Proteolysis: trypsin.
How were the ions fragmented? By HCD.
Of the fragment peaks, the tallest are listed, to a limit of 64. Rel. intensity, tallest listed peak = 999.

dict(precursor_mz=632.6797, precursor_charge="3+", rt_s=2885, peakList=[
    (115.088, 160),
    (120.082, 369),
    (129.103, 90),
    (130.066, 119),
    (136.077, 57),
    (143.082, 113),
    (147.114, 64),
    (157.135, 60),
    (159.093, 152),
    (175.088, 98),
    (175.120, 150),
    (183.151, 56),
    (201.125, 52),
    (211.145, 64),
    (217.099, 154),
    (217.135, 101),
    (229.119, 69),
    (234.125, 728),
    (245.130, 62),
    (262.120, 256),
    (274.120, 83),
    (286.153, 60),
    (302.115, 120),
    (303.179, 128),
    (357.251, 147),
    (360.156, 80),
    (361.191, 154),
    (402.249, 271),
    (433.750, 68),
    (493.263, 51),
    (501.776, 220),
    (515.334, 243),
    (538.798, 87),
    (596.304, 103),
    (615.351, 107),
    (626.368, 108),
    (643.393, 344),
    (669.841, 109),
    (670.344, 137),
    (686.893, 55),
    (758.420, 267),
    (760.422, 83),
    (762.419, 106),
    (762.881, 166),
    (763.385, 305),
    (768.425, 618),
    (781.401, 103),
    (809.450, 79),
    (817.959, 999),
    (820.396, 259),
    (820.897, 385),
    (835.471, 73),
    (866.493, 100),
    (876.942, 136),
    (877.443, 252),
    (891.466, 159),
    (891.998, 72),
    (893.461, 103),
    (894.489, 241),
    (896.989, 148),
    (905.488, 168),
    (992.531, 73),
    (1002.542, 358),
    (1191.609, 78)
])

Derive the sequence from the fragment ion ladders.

Precursor m/z = 632.6797, charge = 3+, neutral mass = 1895.017 Da.

y fragments, read from the C-terminus, starting with one water and one proton (19.018):
y1 175.120: +156.102 = R
y2 303.179: +128.059 = Q
y3 402.249: +99.070 = V
y4 515.334: +113.085 = L/I
y5 643.393: +128.059 = Q
y6 758.420: +115.027 = D
y7 905.488: +147.068 = F
y8 1002.542: +97.054 = P
Last y ion to whole peptide (MH+): 893.48 = a gap, not read here

b ladder, starting at 1.007 for a proton, read from the N-terminus:
b2 262.120: +261.113 = a gap that fits F + N (order open)
b3 361.191: +99.071 = V
b 781.401: +420.210 = a gap, not read here
b 894.489: +113.088 = L/I

From these steps alone: {261.113}V{420.210}LPFDQLVQR. L = Leu or Ile.

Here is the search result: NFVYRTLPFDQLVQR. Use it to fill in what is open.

261.113 Da is NF, whose residues add up to 261.111.
420.210 Da is YRT, whose residues add up to 420.212.
Peptide mass: 1895.005 Da (calculated).

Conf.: secure, 99%
Annotation:
imm. F: 120.082
imm. Y: 136.077
y1: 175.120
int(LP-CO): 183.151
int(LP): 211.145
int(PF-CO): 217.135
a2: 234.125
int(PF): 245.130
b2: 262.120
y2-NH3: 286.153
y2: 303.179
int(PFD): 360.156
b3: 361.191
y3: 402.249
y8-NH3 2+: 493.263
y8 2+: 501.776
y4: 515.334
y5-NH3: 626.368
y5: 643.393
y11 2+: 686.893
y6: 758.420
y12 2+: 768.425
b6: 781.401
y13-NH3 2+: 809.450
y13 2+: 817.959
a7: 866.493
b7: 894.489
y7: 905.488
y8: 1002.542
Probably co-isolated: AAIDWFDGKEFSGNPIK [z=3] - b2 143.082, y1 147.114, y3 357.251, y6 615.351, y7 762.419, y8 891.466, y11 1191.609